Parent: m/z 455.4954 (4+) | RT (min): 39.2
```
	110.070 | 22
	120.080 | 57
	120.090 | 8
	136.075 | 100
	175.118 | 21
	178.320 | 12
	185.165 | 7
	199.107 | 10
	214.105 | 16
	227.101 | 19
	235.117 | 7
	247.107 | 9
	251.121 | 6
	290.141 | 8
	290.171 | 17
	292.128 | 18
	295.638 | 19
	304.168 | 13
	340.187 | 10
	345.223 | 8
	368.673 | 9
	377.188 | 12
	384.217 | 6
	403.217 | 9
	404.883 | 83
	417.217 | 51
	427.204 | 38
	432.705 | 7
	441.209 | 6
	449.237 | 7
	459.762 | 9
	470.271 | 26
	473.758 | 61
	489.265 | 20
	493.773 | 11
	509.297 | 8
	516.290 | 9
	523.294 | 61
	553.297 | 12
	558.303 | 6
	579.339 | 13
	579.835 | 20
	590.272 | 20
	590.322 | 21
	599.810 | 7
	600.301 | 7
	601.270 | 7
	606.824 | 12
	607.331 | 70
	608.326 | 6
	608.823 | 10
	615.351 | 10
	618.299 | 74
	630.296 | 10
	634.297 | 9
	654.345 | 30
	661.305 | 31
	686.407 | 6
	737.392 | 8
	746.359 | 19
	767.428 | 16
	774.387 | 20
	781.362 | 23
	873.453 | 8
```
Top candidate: IRAEHPEIVLAYHDR, 0.99
Chemical formula: C81H127N25O23
Calculated mass: 1817.9537 Da
Precursor error: -0.6 ppm
Explained intensity: 60%
Bonds covered: 9 of 14
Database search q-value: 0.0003
Taxon: Rhodotorula toruloides
Precursor neutral mass: 1817.952 Da
Peaks accounted for:
immonium H: 110.070
immonium Y: 136.075
y1: 175.118
int. PE-CO: 199.107
y3²⁺: 214.105
int. PE: 227.101
int. HP: 235.117
y4²⁺: 295.638
b5²⁺: 304.168
int. PEI: 340.187
y10³⁺: 404.883
b7²⁺: 417.217
y3: 427.204
b4: 470.271
b8²⁺: 473.758
y8²⁺: 493.773
b9²⁺: 523.294
a5: 579.339
b10²⁺: 579.835
y4: 590.272
y10²⁺: 606.824
b5: 607.331
b11²⁺: 615.351
y5: 661.305
y6: 774.387
y7: 873.453

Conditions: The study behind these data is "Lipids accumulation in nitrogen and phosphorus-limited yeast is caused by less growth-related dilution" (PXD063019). The study covers Yarrowia lipolytica and Rhodotorula toruloides. The sample: strain: IFO0880; material: cells; method: label-free data-dependent acquisition, Orbitrap Fusion Lumos. Enzyme: trypsin. The method of fragmentation was HCD.